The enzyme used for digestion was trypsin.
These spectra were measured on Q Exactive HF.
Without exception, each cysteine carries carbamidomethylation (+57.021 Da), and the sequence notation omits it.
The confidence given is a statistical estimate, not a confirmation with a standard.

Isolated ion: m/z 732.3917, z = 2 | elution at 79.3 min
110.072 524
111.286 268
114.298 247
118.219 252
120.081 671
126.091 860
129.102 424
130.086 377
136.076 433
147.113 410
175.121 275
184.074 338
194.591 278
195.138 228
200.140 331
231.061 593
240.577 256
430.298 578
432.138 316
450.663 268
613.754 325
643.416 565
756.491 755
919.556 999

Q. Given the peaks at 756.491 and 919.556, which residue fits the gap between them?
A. Peak-to-peak difference 163.065; matches tyrosine (Y), residue mass 163.063.

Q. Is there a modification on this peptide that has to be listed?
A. Yep: acetylation on K10.

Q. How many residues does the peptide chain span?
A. It has 12 residues.

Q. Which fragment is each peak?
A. y1 +K 147.113, y3 +K[+42.0106]L 430.298, y5 +NV 643.416, y6 +I 756.491, y7 +Y 919.556, b2 +DD 231.061, b4 +SN 432.138, y1-H2O 129.102, y1-NH3 130.086, Imm-K(ac)-NH3 126.091, Imm-Y 136.076

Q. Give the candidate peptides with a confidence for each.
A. DDSNLYINVK[+42.0106]LK, 0.99

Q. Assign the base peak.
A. m/z: 919.556 | Ion: y7 | Description: the last 7 residues (YINVKLK), charge 1+

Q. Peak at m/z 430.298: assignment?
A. m/z 430.298 is assigned as y3, that is, the last 3 residues (KLK), charge 1+.